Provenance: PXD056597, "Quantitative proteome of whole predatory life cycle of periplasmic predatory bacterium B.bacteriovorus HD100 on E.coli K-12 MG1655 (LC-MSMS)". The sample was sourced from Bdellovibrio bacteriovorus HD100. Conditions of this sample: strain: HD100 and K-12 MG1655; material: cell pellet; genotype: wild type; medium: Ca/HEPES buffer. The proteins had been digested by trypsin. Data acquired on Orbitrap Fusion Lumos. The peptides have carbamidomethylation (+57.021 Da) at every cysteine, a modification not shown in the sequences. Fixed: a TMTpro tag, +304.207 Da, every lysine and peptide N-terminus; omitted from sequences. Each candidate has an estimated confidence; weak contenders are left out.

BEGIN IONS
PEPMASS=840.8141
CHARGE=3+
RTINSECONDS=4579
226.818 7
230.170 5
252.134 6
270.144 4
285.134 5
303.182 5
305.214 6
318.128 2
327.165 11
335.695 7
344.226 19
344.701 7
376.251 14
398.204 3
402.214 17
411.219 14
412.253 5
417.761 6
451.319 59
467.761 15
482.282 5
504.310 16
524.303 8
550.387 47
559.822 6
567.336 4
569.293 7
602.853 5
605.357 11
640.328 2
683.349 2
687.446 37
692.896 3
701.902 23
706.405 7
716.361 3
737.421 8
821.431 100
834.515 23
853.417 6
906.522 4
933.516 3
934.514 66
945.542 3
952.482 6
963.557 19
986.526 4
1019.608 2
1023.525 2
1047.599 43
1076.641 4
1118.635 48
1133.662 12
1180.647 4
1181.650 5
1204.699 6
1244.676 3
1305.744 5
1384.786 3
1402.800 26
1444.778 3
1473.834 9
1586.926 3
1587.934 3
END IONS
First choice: AQTTDIIAPTAGIEFHVK
Probability: 99%
Chemical formula: C102[13C]14H188N24[15N]4O33
Monoisotopic mass: 2519.4245 Da
Precursor mass error: -1.6 ppm
Intensity explained: 83%
Measured neutral mass: 2519.420 Da
Order not fixed by the main ion series: none
Peak assignments: 821.43: b5; 934.51: b6; 451.32: y1; 1118.64: b8; 550.39: y2; 1047.60: b7; 687.45: y3; 1402.80: y10; 701.90: y10^2; 834.52: y4; 963.56: y5; 344.23: y3^2; 504.31: b2; 376.25: b1; 1133.66: y7; 605.36: b3; 327.17: internal PTAG; 1473.83: y11; 737.42: y11^2; 706.41: b4; 569.29: internal PTAGIE; 417.76: y4^2; 252.13: internal APT-H2O; 1204.70: y8; 305.21: intact tag; 482.28: y5^2; 602.85: y8^2; 285.13: internal FH; 1305.74: y9; 906.52: a6; 567.34: y7^2; 270.14: internal APT; 1076.64: y6; 945.54: y5-H2O; 1587.93: y12 isotope; 692.90: y10-H2O^2; 1586.93: y12; 1384.79: y10-H2O; 318.13: internal TTD; 1019.61: a7